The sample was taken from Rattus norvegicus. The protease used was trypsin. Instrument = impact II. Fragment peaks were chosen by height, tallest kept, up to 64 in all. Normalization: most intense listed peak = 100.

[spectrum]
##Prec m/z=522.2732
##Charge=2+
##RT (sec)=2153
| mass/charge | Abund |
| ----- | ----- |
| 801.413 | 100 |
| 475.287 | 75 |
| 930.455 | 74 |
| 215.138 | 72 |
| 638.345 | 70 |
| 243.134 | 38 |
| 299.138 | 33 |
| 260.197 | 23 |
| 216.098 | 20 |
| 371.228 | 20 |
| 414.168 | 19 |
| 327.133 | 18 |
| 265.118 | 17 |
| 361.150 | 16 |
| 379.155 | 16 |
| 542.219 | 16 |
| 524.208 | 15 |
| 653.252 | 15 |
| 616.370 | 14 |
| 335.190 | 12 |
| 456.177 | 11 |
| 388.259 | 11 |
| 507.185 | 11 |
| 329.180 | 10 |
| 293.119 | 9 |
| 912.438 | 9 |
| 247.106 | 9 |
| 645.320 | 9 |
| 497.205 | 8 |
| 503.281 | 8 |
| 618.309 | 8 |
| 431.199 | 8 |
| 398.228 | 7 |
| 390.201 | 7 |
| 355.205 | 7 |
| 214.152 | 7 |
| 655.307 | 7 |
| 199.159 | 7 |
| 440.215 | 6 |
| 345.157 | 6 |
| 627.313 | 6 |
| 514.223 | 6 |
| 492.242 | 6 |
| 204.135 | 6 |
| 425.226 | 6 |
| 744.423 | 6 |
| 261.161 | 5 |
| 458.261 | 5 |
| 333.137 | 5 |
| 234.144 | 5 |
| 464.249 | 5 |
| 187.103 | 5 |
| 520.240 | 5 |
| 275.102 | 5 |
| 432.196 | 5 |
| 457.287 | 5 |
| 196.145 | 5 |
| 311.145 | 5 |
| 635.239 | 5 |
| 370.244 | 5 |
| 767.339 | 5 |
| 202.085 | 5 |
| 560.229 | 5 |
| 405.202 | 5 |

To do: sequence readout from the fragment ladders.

A neutral mass of 1042.532 Da follows from the precursor at m/z 522.2732 with charge 2+.

y series | from C-terminus | start H2O + H+ (19.018):
y2 260.197: +241.179 = a gap (could be K + L/I, in either order)
y3 388.259: +128.062 = Q
y4 475.287: +87.028 = S
y5 638.345: +163.058 = Y
y6 801.413: +163.068 = Y
y7 930.455: +129.042 = E
From the last y ion up to MH+: 113.08 = L/I

That gives LEYYSQ<241.179>; these steps do not settle the rest. Each L may be isoleucine.

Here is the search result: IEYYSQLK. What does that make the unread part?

LK weighs 241.179, for the gap of 241.179.
Total: 1042.534 Da calculated, 1042.532 Da from the precursor.

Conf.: confident
What each peak is:
- y(2), 260.20
- y(3), 388.26
- y(4), 475.29
- y(5), 638.35
- y(6), 801.41
- y(7), 930.46
- b(2), 243.13
- y(3)-18, 370.24
- y(3)-17, 371.23
- y(4)-17, 458.26
- y(7)-18, 912.44
- a(2), 215.14
- internal SQ, 216.10
- internal YY-28, 299.14
- internal YY, 327.13
- internal SQL, 329.18
- internal YYS, 414.17
- internal EYY, 456.18
- internal YSQL, 492.24